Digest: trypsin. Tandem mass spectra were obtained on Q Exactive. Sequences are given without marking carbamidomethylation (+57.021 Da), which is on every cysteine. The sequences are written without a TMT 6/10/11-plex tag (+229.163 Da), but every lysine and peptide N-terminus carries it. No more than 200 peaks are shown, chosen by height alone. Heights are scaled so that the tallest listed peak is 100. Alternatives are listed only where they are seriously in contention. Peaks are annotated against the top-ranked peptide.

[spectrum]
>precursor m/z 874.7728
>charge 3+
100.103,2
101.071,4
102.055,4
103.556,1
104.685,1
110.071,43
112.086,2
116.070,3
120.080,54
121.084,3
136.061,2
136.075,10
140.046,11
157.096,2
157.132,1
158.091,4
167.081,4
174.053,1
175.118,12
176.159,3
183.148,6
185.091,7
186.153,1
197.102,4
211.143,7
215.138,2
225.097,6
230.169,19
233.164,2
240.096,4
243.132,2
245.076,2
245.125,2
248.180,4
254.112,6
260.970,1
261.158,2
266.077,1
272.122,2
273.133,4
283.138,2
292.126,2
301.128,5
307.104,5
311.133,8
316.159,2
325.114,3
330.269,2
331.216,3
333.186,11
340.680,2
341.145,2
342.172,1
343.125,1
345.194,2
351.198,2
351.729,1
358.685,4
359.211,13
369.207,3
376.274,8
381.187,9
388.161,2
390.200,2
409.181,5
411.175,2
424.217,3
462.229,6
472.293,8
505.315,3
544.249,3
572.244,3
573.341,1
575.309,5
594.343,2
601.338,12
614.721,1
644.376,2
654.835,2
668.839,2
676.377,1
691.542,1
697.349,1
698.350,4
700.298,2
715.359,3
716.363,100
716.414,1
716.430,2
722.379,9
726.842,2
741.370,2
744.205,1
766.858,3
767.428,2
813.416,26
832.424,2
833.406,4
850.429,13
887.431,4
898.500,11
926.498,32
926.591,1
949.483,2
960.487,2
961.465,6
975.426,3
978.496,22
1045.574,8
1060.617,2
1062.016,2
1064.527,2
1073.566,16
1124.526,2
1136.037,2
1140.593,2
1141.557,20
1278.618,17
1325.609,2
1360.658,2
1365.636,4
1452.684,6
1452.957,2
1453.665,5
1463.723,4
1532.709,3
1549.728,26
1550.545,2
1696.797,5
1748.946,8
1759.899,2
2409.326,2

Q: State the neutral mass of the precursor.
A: A neutral mass of 2621.297 Da follows from (m/z − 1.00728) × 3.

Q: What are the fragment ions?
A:
  101.071 imm(Q)
  102.055 imm(E)
  110.071 imm(H)
  112.086 imm(R-NH3)
  120.080 imm(F)
  121.084 imm(F) M+1
  136.075 imm(Y)
  157.096 int. PS-CO
  158.091 y1-NH3
  167.081 int. PS-H2O
  175.118 y1
  183.148 int. PL-CO
  185.091 int. PS
  197.102 int. SH-CO
  211.143 int. PL
  215.138 int. LE-CO
  225.097 int. SH
  230.169 cleaved tag
  233.164 int. LF-CO
  243.132 int. LE
  245.076 int. ED
  245.125 y2-NH3
  254.112 int. PSS-H2O
  261.158 int. LF
  272.122 int. PSS
  273.133 int. HY-CO
  292.126 int. YQ
  301.128 int. HY
  316.159 y3-NH3
  331.216 a1
  333.186 y3
  359.211 b1
  388.161 int. SHY
  390.200 int. FIE
  409.181 int. PSSH
  462.229 y4
  472.293 b2
  572.244 int. PSSHY
  573.341 a3
  575.309 y5
  601.338 b3
  698.350 b4-H2O
  700.298 int. PSSHYQ
  716.363 b4
  722.379 y6
  726.842 y12 2+
  741.370 b11 2+
  766.858 y13-NH3 2+
  813.416 b5
  832.424 y7-H2O
  833.406 y7-NH3
  850.429 y7
  898.500 a6
  926.498 b6
  960.487 y8-H2O
  961.465 y8-NH3
  978.496 y8
  1045.574 a7
  1073.566 b7
  1124.526 y9-NH3
  1141.557 y9
  1278.618 y10
  1365.636 y11
  1452.684 y12
  1463.723 b11-H2O
  1532.709 y13-NH3
  1549.728 y13
  1696.797 y14

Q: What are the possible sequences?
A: {"ELEDPLFPSSHYQQFIEASR": 0.99}